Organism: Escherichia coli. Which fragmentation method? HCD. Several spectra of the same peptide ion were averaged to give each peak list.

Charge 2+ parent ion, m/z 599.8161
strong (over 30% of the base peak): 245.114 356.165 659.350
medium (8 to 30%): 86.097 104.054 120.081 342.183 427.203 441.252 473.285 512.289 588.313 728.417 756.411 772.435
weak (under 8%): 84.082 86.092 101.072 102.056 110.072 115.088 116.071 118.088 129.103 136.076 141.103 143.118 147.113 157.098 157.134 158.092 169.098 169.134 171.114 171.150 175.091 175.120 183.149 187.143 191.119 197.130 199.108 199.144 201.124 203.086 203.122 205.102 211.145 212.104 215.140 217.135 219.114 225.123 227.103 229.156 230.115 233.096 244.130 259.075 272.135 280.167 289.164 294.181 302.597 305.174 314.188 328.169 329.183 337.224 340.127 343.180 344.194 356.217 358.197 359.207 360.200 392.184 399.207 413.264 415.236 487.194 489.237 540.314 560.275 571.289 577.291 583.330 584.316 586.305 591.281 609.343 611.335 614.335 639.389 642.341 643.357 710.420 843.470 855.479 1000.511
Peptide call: E(-18.01)IMALADLANR - very strong, 99%
Intensity explained: 41%; Residues the ladder does not order: E1-I2
Explained peaks: 175.120 is y1 | 289.164 is y2 | 360.200 is y3 | 473.285 is y4 | 588.313 is y5 | 659.350 is y6 | 772.435 is y7 | 843.470 is y8 | 225.123 is b2 | 356.165 is b3 | 427.203 is b4 | 158.092 is y1-NH3 | 272.135 is y2-NH3 | 571.289 is y5-NH3 | 197.130 is a2 | 328.169 is a3 | 399.207 is a4 | 175.091 is MA-CO internal | 203.086 is MA internal | 86.097 is L/I immonium | 104.054 is M immonium